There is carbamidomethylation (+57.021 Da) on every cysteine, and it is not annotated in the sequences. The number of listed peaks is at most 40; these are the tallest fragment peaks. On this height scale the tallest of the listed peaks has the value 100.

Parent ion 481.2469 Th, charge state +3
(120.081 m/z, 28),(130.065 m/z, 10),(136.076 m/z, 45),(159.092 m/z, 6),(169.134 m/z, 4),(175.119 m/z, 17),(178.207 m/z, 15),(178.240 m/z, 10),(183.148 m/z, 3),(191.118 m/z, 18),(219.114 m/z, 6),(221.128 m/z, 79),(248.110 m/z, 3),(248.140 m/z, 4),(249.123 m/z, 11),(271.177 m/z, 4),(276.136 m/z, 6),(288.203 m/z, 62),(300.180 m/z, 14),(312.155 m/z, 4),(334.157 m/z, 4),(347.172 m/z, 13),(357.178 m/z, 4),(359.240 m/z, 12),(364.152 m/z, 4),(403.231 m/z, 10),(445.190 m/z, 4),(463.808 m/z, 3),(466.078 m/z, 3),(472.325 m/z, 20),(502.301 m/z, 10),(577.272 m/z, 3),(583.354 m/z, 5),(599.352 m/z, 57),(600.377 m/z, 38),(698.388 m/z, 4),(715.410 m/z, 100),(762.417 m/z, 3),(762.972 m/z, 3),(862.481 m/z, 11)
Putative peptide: AFQFWYPVDLR (99%)
Mods: none; Molecular formula: C72H96N16O16; Precursor mass error: -0.1 ppm; Cleavages seen: 8 of 10; Protein match: leucine--tRNA ligase (LOC113508534, A0A7E5X4Q3); Location: 659-669; Taxon: Trichoplusia ni; Observed mass: 1440.719 Da; Residues the ladder does not order: A1-F2, F4-W5
Fragment matches:
ion	m/z
y2	288.203
y5	599.352
imm Y	136.076
imm F	120.081
a2	191.118
y1	175.119
y5^2	300.180
b3	347.172
y3	403.231
y4	502.301
imm W	159.092
b2	219.114
int FQ	276.136
int PVD	312.155
int FQ-CO	248.140
y2-NH3	271.177
int FW	334.157
y6	762.417

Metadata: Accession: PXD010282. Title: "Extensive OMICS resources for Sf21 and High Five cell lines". Species in the dataset: Spodoptera frugiperda and Trichoplusia ni. The sample: strain: High Five; material: cells; extract: tryptic peptides, high pH reversed-phase prefractionated; method: MaxQuant Andromeda peak list, HCD FTMS. The proteins had been digested by trypsin. Fragment m/z values are singly charged equivalents where a charge could be assigned, and as recorded otherwise.